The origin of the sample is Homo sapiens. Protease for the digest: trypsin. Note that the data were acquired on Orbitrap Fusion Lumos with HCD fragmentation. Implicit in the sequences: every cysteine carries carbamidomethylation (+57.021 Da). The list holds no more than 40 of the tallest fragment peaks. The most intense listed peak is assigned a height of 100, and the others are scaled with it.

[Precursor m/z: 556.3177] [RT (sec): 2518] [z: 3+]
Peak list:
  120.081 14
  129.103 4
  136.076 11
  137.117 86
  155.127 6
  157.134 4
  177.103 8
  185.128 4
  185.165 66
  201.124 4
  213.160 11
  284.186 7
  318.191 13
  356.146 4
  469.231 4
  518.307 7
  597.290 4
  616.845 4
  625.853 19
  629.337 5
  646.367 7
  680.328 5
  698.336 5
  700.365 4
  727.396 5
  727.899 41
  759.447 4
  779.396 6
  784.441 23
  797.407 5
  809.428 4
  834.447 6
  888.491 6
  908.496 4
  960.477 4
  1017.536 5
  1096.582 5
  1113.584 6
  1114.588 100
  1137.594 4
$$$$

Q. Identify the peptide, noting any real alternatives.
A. {"VIGFK(+8.01)PEEIQTVYK(+8.01)": "almost certain, 99%"}

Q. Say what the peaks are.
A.
m/z 120.08: Imm-F
m/z 136.08: Imm-Y
m/z 137.12: y1-H2O
m/z 155.13: y1
m/z 185.17: a2
m/z 201.12: int. TV
m/z 213.16: b2
m/z 284.19: int. FK(+8.01)
m/z 318.19: y2
m/z 356.15: int. PEE
m/z 469.23: int. PEEI
m/z 518.31: y4
m/z 597.29: int. PEEIQ
m/z 616.85: b11-H2O 2+
m/z 625.85: b11 2+
m/z 629.34: y5-NH3
m/z 646.37: y5
m/z 698.34: int. PEEIQT
m/z 727.90: y12 2+
m/z 759.45: y6
m/z 784.44: y13 2+
m/z 888.49: y7
m/z 908.50: b8
m/z 1017.54: y8
m/z 1096.58: y9-H2O
m/z 1114.59: y9